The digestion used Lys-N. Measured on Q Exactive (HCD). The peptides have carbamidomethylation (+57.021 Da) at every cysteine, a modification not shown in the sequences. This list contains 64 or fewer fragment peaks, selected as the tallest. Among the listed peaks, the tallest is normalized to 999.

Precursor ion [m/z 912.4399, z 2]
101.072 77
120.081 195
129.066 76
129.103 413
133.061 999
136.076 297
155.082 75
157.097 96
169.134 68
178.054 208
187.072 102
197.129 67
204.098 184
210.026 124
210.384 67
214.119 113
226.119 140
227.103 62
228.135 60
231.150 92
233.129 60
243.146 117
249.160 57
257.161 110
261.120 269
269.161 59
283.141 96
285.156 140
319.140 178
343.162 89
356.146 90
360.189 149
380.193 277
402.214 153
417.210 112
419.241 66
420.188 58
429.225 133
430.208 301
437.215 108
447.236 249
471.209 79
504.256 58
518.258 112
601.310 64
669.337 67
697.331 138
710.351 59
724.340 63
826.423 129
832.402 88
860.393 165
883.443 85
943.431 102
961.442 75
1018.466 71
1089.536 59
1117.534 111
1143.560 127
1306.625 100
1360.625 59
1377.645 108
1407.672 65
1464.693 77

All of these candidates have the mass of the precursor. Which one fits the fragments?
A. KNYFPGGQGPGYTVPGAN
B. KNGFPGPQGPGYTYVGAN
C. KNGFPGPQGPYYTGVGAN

Selected: C, KNGFPGPQGPYYTGVGAN. Matched fragment ions of the b and y series: 5 for A, 11 for B and 16 for C.

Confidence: confident, 99%
Explained peaks: 101.072 (imm Q), 120.081 (imm F), 129.066 (internal GA), 129.103 (internal GV-CO), 133.061 (y1), 136.076 (imm Y), 155.082 (internal PG), 157.097 (internal GV), 187.072 (y2-NH3), 204.098 (y2), 214.119 (internal GVG), 226.119 (b2-NH3), 228.135 (internal VGA), 243.146 (b2), 261.120 (y3), 283.141 (b3-NH3), 285.156 (internal GVGA), 319.140 (internal NGF), 343.162 (y4-NH3), 360.189 (y4), 380.193 (internal PGPQ), 417.210 (y5), 419.241 (a4), 429.225 (b4-H2O), 430.208 (b4-NH3), 437.215 (internal PGPQG), 447.236 (b4), 518.258 (y6), 601.310 (b6), 724.340 (b14-NH3++), 826.423 (b8), 883.443 (b9), 1143.560 (b11), 1306.625 (b12), 1360.625 (y14-NH3), 1377.645 (y14), 1407.672 (b13), 1464.693 (b14)